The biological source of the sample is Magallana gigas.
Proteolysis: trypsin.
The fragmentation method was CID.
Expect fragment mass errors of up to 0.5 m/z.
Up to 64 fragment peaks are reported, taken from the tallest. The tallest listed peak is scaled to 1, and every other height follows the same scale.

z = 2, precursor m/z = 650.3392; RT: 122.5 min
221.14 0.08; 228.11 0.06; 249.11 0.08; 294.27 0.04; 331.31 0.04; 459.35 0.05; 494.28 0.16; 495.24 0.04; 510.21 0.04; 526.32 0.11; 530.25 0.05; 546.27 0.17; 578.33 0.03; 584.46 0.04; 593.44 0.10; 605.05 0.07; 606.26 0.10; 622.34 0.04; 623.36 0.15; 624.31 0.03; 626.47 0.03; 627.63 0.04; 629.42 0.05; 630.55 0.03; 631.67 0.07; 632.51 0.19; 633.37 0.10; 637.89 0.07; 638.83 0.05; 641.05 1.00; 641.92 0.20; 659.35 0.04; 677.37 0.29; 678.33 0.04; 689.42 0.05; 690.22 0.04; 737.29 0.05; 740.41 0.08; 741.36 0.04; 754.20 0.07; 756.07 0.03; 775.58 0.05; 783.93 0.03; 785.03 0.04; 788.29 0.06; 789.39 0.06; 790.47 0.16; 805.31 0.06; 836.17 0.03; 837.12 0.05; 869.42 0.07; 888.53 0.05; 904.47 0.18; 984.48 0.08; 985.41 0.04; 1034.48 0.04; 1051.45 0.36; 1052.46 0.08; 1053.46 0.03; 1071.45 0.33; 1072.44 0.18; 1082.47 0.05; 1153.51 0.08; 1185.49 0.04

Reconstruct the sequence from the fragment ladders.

Precursor neutral mass is 1298.664 Da (m/z 650.3392, charge state 2+).

The y ladder begins at 19.018 (water plus a proton) and is read from the C-terminus:
y? 331.31: +312.29 = a gap consistent with R + R
y? 459.35: +128.04 = K/Q
y? 546.27: +86.92 = S
y? 677.37: +131.10 = M
y? 790.47: +113.10 = L/I
y? 904.47: +114.00 = N
y? 1051.45: +146.98 = F
Mass difference, last y ion to MH+: 248.22 = possibly F + T, or M(+15.99) + T

The b ions, taken from the N-terminus, build up from a proton (1.007):
b2 249.11: +248.10 = possibly F + T, or M(+15.99) + T
b4 510.21: +261.10 = possibly C(+57.02) + T, or F + N, or M(+15.99) + N
b5 623.36: +113.15 = L/I
b6 754.20: +130.84 = M
b? 1082.47: +328.27 = an unassigned stretch
b? 1153.51: +71.04 = A
How far from the last b ion to MH+ minus water? 128.15 = K/Q

Joining the ladders at b 1082.47 and y 331.31: 113.10 = L/I

Putting the steps together: [248.10]FNLMS(K/Q)LA(K/Q). This is not a full sequence. Each L may be isoleucine.

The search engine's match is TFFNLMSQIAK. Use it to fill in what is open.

248.10 Da is TF, whose residues add up to 248.116.
Calculated mass 1298.669 Da; observed 1298.664 Da.

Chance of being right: 99%
Assigned peaks: 221.14 a2; 249.11 b2; 331.31 y3; 459.35 y4; 510.21 b4; 526.32 y9 2+; 546.27 y5; 606.26 b5-NH3; 623.36 b5; 624.31 b5 isotope; 641.05 p-H2O 2+; 659.35 y6-H2O; 677.37 y6; 678.33 y6 isotope; 737.29 b6-NH3; 754.20 b6; 790.47 y7; 904.47 y8; 1034.48 y9-NH3; 1051.45 y9; 1052.46 y9 isotope; 1082.47 b9; 1153.51 b10